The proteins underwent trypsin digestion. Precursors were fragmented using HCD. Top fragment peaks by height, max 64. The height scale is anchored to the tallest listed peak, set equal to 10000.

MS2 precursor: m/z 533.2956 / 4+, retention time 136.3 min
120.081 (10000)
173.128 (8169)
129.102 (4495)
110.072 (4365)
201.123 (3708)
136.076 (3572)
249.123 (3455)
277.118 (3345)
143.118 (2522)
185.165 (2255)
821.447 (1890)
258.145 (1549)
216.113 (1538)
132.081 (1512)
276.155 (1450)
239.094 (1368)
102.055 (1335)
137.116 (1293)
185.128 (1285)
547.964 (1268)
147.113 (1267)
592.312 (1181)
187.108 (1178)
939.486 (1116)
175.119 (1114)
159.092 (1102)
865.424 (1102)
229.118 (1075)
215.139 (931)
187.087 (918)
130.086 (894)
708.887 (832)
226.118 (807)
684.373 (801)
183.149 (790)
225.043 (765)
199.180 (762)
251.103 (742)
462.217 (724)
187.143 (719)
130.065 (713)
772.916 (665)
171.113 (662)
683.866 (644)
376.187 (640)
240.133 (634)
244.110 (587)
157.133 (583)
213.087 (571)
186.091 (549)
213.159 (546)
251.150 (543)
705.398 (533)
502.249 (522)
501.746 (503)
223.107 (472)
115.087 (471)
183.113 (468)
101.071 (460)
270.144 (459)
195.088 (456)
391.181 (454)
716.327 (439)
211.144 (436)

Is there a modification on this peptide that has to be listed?
Nope.

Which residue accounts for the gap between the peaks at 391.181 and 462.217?
The two peaks differ by 71.036; this matches alanine (A), residue mass 71.037.

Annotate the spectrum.
101.071	Imm-Q
102.055	Imm-E
120.081	Imm-F
129.102	y1-H2O
130.086	y1-NH3
147.113	y1
187.087	y3-H2O++
249.123	a2
258.145	y2-H2O
276.155	y2
277.118	b2
376.187	b3
391.181	y3
462.217	y4
547.964	y14+++
708.887	y12++
772.916	y13++
821.447	y14++

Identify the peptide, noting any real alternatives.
{"FEVIPQSIRLEDLKADEK": 0.99}

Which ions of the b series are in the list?
b2 and b3.